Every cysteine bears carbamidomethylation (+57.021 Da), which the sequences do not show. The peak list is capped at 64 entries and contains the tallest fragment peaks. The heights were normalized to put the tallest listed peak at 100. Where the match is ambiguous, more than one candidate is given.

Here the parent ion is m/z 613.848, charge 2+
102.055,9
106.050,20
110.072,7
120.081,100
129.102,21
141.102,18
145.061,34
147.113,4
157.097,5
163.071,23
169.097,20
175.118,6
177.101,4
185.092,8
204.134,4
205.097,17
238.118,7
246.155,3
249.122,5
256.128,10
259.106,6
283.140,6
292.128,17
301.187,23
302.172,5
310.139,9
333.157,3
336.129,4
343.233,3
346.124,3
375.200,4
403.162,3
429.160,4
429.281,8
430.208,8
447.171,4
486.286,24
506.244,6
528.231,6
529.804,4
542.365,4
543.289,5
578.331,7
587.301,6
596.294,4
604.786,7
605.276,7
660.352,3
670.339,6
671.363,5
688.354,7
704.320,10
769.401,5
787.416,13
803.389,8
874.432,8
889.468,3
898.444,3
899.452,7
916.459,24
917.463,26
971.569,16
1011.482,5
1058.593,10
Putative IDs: {"APSPANFIKPGK": 0.99}
Modified residues: none
Formula: C57H91N15O15
Calculated monoisotopic mass: 1225.6819 Da
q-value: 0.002
Source protein: Glutathione hydrolase 1 proenzyme (Ggt1, Q60928)
Position in protein: 435-446
Protein's organism: Mus musculus
Cleavage: one end was not made by the enzyme
Residues whose order the peaks leave open: P4-F7
Fragment assignments: imm(F) (120.081); y9^2 (486.286); y3 (301.187); y1-H2O (129.102); b2 (169.097); a2 (141.102); y9 (971.569); y10 (1058.593); b3 (256.128); y4 (429.281); internal-PANF (430.208); y11^2 (578.331); b3-H2O (238.118); internal-PAN (283.140); internal-PANFI (543.289); y2 (204.134); internal-NFI (375.200); y10^2 (529.804); y5 (542.365); y1 (147.113); internal-ANF (333.157)

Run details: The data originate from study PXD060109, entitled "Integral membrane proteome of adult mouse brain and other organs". Organism of origin: Mus musculus. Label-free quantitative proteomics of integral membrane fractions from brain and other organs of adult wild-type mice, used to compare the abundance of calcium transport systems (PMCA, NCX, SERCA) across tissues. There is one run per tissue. The sample: genotype: wild type; material: kidney; extract: integral membrane fraction (carbonate-extracted); time: adult. The proteins were cleaved with trypsin.